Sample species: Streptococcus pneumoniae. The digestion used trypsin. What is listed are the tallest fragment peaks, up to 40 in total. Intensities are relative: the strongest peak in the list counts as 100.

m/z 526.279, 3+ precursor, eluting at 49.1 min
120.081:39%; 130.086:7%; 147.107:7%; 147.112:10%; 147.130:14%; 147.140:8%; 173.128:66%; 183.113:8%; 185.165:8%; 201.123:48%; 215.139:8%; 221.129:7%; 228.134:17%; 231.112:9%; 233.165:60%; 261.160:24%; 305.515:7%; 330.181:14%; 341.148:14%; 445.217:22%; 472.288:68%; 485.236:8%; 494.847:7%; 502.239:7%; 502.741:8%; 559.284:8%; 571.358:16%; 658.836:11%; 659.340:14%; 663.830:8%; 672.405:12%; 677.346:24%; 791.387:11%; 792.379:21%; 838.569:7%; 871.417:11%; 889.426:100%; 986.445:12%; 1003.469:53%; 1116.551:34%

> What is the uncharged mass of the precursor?
The expression (m/z − 1.00728) × 3 evaluates to 1575.815 Da.

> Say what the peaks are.
| m/z | ion |
|---|---|
| 147.112 | y1 |
| 677.346 | y6 |
| 792.379 | y7 |
| 889.426 | y8 |
| 445.217 | y8++ |
| 1003.469 | y9 |
| 502.239 | y9++ |
| 1116.551 | y10 |
| 658.836 | y12++ |
| 261.160 | b2 |
| 130.086 | y1-NH3 |
| 659.340 | y6-H2O |
| 871.417 | y8-H2O |
| 986.445 | y9-NH3 |
| 233.165 | a2 |
| 173.128 | int(TV-CO) |
| 183.113 | int(TV-H2O) |
| 201.123 | int(TV) |
| 228.134 | int(IN) |
| 485.236 | int(PDGSK) |
| 120.081 | imm F |
| 502.741 | y9++ M+1 |

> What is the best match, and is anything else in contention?
IFTVINPDGSKEEK
How sure: firm

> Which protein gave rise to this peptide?
DUF4982 domain-containing protein (GM539_03465, A0A6G2D105), residues 2130 to 2143; it is shared, with other genes numbering 1.

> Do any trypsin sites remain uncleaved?
1 missed, following K11.

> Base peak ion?
You are looking at y8 at m/z 889.426, which corresponds to the last 8 residues (PDGSKEEK), charge 1+.